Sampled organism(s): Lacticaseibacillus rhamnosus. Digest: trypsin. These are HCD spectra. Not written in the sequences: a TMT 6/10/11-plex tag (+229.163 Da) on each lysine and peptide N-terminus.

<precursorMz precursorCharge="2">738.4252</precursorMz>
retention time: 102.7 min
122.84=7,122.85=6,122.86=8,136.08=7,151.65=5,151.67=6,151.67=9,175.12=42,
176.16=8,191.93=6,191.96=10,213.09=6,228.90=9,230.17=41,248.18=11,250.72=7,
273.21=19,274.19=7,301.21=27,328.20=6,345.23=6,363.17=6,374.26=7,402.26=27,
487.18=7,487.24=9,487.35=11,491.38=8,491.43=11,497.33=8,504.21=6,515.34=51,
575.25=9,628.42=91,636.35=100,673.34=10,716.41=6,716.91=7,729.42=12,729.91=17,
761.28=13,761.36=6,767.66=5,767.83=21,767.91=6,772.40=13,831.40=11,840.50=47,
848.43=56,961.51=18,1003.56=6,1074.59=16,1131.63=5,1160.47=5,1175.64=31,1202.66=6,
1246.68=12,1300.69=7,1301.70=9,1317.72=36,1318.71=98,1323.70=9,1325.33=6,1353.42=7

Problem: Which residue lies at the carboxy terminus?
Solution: Arginine (R)

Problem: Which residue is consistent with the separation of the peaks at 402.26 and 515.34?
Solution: The gap amounts to 113.08; the matching residue is leucine or isoleucine (L/I) at residue mass 113.08.

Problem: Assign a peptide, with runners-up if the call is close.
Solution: {"ATLIPDYQAVR": 0.99}

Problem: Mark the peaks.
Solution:
175.12 → y1
274.19 → y2
345.23 → y3
636.35 → y5
848.43 → y7
961.51 → y8
1074.59 → y9
1175.64 → y10
301.21 → b1
402.26 → b2
515.34 → b3
628.42 → b4
840.50 → b6
1003.56 → b7
1131.63 → b8
1202.66 → b9
328.20 → y3-NH3
831.40 → y7-NH3
497.33 → b3-H2O
273.21 → a1
374.26 → a2
487.35 → a3
729.42 → parent-H2O++
729.91 → parent-NH3++
213.09 → internal-PD
363.17 → internal-YQA
504.21 → internal-PDYQ
575.25 → internal-PDYQA
136.08 → Y immonium
230.17 → cleaved tag

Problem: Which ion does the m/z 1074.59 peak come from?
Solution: m/z 1074.59 represents y9, namely the last 9 residues (LIPDYQAVR), charge 1+.